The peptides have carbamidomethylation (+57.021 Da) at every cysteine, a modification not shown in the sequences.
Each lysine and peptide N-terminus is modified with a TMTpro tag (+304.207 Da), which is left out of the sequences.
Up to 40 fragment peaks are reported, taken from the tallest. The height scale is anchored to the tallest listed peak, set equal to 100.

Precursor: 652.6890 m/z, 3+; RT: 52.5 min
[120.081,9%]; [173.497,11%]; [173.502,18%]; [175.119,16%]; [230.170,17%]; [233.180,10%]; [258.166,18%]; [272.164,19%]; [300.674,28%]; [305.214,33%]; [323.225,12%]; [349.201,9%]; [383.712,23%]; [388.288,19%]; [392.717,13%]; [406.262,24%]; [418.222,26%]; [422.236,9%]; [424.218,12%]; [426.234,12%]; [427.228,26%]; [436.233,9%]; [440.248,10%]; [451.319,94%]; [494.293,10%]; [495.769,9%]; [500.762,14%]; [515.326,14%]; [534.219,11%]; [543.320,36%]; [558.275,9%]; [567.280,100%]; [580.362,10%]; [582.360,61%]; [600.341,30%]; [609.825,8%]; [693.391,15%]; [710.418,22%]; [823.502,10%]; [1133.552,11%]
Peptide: THGPSSFDLQMK, almost certain
PTMs: only the fixed ones; Chemical formula: C74[13C]14H140N18[15N]4O25S; Calculated mass: 1955.0432 Da; Error: +1.0 ppm; Bond coverage: 10 of 11; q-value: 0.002; Protein's organism: Rattus norvegicus; Precursor neutral mass: 1955.045 Da
Annotation:
- y1, 451.319
- y2, 582.360
- y3, 710.418
- y4, 823.502
- b1, 406.262
- b2, 543.320
- b2(2+), 272.164
- b3, 600.341
- b3(2+), 300.674
- b4(2+), 349.201
- b5(2+), 392.717
- b6(2+), 436.233
- b8, 1133.552
- b8(2+), 567.280
- y3-NH3, 693.391
- b5-H2O(2+), 383.712
- b6-H2O(2+), 427.228
- b7-H2O(2+), 500.762
- b8-H2O(2+), 558.275
- a2, 515.326
- internal PSSFD, 534.219
- imm(F), 120.081
- tag ion, 305.214

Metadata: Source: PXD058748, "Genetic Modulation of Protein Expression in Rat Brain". The sample was taken from Rattus norvegicus. Cleaved with trypsin. MS/MS on Orbitrap Fusion, fragmentation by HCD.